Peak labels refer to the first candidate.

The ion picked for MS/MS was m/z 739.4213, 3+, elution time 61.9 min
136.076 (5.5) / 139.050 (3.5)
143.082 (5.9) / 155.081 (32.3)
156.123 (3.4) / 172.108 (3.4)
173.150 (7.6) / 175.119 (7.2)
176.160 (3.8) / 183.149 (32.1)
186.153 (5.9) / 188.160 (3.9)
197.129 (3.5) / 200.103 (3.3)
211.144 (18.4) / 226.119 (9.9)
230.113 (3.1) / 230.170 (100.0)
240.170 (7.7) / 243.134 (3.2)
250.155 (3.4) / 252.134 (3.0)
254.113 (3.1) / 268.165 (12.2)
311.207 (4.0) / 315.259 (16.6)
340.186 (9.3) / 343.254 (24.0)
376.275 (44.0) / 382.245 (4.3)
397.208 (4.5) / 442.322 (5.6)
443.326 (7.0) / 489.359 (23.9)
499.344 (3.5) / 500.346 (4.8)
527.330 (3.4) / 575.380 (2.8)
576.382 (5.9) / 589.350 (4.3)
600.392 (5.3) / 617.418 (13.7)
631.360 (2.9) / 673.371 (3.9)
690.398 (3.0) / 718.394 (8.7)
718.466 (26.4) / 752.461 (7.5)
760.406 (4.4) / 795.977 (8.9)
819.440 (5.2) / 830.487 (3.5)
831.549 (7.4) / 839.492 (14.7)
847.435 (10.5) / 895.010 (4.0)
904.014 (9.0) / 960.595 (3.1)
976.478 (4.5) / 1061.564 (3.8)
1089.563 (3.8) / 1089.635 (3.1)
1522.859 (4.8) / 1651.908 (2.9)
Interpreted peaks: [(376.275, "y1 +K(tmt)"), (489.359, "y2 +L"), (617.418, "y3 +Q"), (718.466, "y4 +T"), (831.549, "y5 +I"), (960.595, "y6 +E"), (1089.635, "y7 +E"), (752.461, "y9++ +GK(tmt)"), (795.977, "y10++ +S"), (839.492, "y11++ +S"), (904.014, "y12++ +E"), (143.082, "b2 +AA"), (200.103, "b3 +G"), (600.392, "y3-NH3"), (830.487, "y11-H2O++"), (895.010, "y12-H2O++"), (172.108, "a3"), (226.119, "int(AGP)"), (268.165, "int(GPL)"), (340.186, "int(PLE)"), (397.208, "int(GPLE)"), (589.350, "int(SSGK(tmt))"), (631.360, "int(SGK(tmt)E)"), (673.371, "int(GK(tmt)EE)"), (230.170, "intact tag")]
Peptide call: AAGPLESSGK(tmt)EEITQLK(tmt)
Est. probability: 0.99
Formula: C91[13C]8H168N22[15N]2O32; Calculated mass: 2215.2466 Da; Precursor mass error: -2.0 ppm; Matched intensity: 54%; Backbone bonds with an ion: 13 of 16; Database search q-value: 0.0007; Source protein: Ribosome-binding protein 1 (Rrbp1, Q99PL5); Precursor neutral mass: 2215.242 Da; Stretches of unproven order: P4-L5, G9-K10

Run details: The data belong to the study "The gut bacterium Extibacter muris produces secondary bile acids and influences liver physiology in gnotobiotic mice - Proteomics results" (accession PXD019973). Source organism: Mus musculus. Mice were colonized from birth with the minimal microbiota Oligo-MM with or without Extibacter muris and fed a low-fat or high-fat diet for eight weeks. Liver proteomes were measured by TMT-labelled untargeted proteomics to assess the effect of E. muris colonization. Peptides were produced with trypsin as the protease. MS instrument: Q Exactive HF.